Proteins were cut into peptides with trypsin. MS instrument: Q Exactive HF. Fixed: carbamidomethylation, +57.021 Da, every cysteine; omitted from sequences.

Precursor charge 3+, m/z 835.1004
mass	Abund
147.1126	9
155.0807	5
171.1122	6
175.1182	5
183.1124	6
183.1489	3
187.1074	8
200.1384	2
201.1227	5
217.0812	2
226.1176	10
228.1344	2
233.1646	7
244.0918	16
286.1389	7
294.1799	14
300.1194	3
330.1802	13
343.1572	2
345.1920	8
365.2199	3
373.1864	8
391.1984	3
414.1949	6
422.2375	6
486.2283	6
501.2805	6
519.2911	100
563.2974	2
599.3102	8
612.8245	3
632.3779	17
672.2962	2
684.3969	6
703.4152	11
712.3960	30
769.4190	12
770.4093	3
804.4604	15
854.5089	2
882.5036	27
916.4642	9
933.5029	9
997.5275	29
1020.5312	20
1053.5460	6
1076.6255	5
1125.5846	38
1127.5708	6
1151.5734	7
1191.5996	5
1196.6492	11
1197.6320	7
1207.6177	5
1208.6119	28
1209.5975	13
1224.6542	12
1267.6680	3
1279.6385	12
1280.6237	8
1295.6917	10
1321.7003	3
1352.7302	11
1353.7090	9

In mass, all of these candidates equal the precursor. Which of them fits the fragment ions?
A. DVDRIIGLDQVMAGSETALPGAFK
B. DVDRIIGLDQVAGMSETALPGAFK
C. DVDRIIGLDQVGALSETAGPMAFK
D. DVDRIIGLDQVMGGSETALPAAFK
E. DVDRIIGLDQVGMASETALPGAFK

B (DVDRIIGLDQVAGMSETALPGAFK). For the b and y ions, the match counts are 22 for A, 24 for B, 17 for C, 15 for D and 22 for E.

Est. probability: 99%
Peak assignments:
- 147.1126: y1
- 155.0807: int PG
- 171.1122: int IG
- 183.1124: y3 2+
- 187.1074: a2
- 200.1384: int QV-CO
- 217.0812: int SE
- 226.1176: int PGA
- 228.1344: int QV
- 244.0918: int DQ
- 286.1389: int GLD
- 294.1799: y2
- 365.2199: y3
- 373.1864: int PGAF
- 414.1949: int GLDQ
- 422.2375: y4
- 486.2283: b4
- 519.2911: y5
- 563.2974: b10 2+
- 599.3102: b5
- 612.8245: b11 2+
- 632.3779: y6
- 703.4152: y7
- 712.3960: b6
- 769.4190: b7
- 804.4604: y8
- 854.5089: a8
- 882.5036: b8
- 916.4642: y9-NH3
- 933.5029: y9
- 997.5275: b9
- 1020.5312: y10
- 1125.5846: b10
- 1151.5734: y11
- 1207.6177: b11-NH3
- 1224.6542: b11
- 1279.6385: y13
- 1295.6917: b12